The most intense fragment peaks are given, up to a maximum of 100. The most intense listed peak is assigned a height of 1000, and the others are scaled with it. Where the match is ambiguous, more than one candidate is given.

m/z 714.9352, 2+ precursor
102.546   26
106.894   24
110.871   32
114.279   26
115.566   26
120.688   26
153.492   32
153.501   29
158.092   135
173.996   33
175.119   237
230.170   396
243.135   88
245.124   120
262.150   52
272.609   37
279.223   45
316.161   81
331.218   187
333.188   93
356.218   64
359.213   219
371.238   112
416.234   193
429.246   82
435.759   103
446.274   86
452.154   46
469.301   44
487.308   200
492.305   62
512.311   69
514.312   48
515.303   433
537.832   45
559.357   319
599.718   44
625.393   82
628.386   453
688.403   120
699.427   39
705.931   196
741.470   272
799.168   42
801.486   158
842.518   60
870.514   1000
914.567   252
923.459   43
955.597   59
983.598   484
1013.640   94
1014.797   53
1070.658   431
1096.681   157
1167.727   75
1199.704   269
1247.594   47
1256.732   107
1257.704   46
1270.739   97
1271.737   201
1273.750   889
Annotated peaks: 175.119 is y1 | 262.150 is y2 | 333.188 is y3 | 446.274 is y4 | 559.357 is y5 | 688.403 is y6 | 801.486 is y7 | 914.567 is y8 | 1013.640 is y9 | 1070.658 is y10 | 359.213 is b1 | 416.234 is b2 | 515.303 is b3 | 628.386 is b4 | 741.470 is b5 | 870.514 is b6 | 983.598 is b7 | 1096.681 is b8 | 1167.727 is b9 | 158.092 is y1-NH3 | 245.124 is y2-NH3 | 316.161 is y3-NH3 | 429.246 is y4-NH3 | 331.218 is a1 | 487.308 is a3 | 842.518 is a6 | 955.597 is a7 | 705.931 is parent-H2O++ | 243.135 is int. IE | 356.218 is int. IIE | 469.301 is int. IIEI | 230.170 is intact tag
Leading candidate: (tmt)-EGVIIEILASR
ID confidence: 99%
PTMs: a TMT 6/10/11-plex tag on the N-terminus
Elemental formula: C61[13C]4H114N15[15N]O19
Monoisotopic mass: 1427.8551 Da
Share of listed intensity explained: 71%
Bonds covered: 10 of 10
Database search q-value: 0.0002
Observed mass: 1427.856 Da
Stretches of unproven order: none

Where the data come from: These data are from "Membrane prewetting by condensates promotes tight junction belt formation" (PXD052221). organism=Canis lupus familiaris. Conditions of this sample: strain: MDCK-II. Proteins were proteolysed with trypsin. The mass spectrometer used for acquisition was Orbitrap Fusion Lumos.